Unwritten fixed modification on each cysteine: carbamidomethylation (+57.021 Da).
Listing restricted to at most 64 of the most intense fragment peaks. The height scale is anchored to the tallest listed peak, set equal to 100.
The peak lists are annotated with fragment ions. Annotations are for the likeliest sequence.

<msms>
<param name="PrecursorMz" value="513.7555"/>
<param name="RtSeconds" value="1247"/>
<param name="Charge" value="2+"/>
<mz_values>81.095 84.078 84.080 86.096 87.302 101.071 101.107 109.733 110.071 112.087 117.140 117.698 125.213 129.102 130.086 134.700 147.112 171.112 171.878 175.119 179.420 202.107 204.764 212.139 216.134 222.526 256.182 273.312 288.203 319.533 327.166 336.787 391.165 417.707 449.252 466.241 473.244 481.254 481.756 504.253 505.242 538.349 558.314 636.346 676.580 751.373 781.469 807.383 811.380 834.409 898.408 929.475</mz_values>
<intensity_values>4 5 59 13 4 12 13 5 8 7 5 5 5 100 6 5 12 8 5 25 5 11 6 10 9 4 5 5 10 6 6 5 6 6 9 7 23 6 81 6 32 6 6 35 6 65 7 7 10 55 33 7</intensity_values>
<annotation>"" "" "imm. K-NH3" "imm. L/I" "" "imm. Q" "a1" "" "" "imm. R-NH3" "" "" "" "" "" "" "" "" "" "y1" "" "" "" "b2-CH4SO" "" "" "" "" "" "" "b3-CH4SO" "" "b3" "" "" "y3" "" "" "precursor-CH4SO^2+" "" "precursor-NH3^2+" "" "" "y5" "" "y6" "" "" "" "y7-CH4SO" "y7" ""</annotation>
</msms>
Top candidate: KM(ox)DGLQYR (confidence 0.99)
Mods: oxidation on M2; Chemical formula: C43H71N13O14S; Calculated monoisotopic mass: 1025.4964 Da; Mass error: +0.0 ppm; Backbone bonds with an ion: 5 of 7

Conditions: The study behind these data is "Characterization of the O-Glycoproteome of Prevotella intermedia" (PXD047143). Organism: Prevotella intermedia ATCC 25611 = DSM 20706. The sample: strain: ATCC 25611. The peptides come from proteins digested with trypsin. Instrument = Orbitrap Fusion Lumos.